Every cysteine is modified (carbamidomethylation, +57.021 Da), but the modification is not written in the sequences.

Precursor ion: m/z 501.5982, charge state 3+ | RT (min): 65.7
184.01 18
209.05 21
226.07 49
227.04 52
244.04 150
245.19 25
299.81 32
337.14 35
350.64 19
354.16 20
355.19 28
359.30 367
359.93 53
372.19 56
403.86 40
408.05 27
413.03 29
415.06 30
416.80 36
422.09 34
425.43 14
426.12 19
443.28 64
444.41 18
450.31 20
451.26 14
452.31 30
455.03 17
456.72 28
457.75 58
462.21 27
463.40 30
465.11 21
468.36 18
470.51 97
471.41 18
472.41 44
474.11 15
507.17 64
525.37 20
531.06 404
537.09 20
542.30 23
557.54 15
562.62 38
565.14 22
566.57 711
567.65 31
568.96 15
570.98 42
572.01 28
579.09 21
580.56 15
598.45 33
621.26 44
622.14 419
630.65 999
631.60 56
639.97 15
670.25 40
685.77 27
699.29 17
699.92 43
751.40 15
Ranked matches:
#1 DQQAVEDLRSKIT (prob. 99%)
Molecular formula: C62H107N19O24
Theoretical neutral mass: 1501.7736 Da
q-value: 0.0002
Taxon: Schizosaccharomyces pombe
Peak annotations: 630.65 -> y(11) 2+; 566.57 -> y(10) 2+; 531.06 -> y(9) 2+; 359.30 -> y(6) 2+; 244.04 -> b(2); 443.28 -> b(4); 372.19 -> b(3); 226.07 -> b(2)-H2O; 416.80 -> y(7) 2+; 542.30 -> b(5); 444.41 -> b(4) isotope

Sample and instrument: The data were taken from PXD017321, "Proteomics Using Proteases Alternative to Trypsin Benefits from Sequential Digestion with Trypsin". The sample was obtained from Schizosaccharomyces pombe OY26. Spectra were acquired by CID fragmentation; the instrument was LTQ Orbitrap Elite. The fragment scans are low resolution (about ±0.5 m/z).